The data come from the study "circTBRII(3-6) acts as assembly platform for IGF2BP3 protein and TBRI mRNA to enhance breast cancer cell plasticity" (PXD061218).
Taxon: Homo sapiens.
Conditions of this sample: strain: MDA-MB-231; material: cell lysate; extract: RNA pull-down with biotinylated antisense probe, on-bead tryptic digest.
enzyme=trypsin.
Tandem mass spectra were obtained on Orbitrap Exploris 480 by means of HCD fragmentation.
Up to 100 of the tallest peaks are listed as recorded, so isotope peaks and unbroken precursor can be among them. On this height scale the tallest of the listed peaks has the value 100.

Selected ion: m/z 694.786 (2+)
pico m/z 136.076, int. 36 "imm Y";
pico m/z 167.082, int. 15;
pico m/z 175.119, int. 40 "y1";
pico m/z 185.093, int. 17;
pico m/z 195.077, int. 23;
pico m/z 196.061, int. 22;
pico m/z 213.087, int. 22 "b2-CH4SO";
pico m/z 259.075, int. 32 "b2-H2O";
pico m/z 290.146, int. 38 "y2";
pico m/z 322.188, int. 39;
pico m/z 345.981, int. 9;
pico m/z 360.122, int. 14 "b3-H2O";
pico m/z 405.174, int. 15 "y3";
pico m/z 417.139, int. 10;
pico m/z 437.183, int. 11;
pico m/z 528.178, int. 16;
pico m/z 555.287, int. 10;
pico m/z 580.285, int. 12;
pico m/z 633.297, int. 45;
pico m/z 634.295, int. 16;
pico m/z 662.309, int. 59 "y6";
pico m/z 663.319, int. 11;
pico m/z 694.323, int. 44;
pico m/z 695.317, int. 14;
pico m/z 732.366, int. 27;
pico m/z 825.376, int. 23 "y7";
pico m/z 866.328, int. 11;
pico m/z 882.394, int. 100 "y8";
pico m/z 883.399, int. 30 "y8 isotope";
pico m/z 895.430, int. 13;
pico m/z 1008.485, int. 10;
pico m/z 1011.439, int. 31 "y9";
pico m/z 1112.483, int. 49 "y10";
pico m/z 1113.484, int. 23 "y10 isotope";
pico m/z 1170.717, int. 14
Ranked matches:
  EM[Oxidation]TEGYGSLDDR, probability 0.99
PTMs: oxidation on M2
Chemical formula: C55H85N15O25S
Bond coverage: 8 of 11
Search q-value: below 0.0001
Source protein: Protein timeless homolog (TIMELESS, Q9UNS1)
Location: 802-813
Organism: Homo sapiens
Neutral mass: 1387.557 Da